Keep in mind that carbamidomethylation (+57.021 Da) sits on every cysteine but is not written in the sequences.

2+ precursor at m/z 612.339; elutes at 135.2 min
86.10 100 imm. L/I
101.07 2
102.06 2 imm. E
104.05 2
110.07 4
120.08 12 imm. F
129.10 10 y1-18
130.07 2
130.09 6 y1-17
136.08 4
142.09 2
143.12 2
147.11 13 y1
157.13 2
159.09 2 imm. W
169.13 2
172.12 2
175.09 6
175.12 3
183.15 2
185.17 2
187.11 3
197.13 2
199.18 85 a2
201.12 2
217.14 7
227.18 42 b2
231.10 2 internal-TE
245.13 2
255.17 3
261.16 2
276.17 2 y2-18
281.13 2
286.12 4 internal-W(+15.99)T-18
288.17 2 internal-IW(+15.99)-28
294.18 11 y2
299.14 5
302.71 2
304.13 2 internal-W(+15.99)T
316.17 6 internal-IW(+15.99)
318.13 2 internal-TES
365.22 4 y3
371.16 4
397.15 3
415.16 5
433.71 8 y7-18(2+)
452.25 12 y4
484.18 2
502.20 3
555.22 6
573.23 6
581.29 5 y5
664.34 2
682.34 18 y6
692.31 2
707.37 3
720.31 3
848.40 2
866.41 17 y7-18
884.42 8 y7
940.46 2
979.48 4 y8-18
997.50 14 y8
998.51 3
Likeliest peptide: LIIW(+15.99)TESAFK [high, 90%]
Mods: oxidation on W4
Chemical formula: C59H90N12O16
Protein: Large ribosomal subunit protein uL4 (rpl-4, O02056)
Location: 248-257
Precursor neutral mass: 1222.663 Da
Order taken from the database: none

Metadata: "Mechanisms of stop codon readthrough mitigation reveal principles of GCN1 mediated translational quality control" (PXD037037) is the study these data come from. Organisms in this study: Caenorhabditis elegans and Homo sapiens. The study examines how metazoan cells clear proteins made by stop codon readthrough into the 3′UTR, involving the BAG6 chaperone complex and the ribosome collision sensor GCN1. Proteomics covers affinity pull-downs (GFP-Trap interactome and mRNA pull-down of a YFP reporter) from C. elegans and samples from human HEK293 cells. Digestion of the proteins employed trypsin. Spectra were recorded on Q Exactive HF using HCD fragmentation.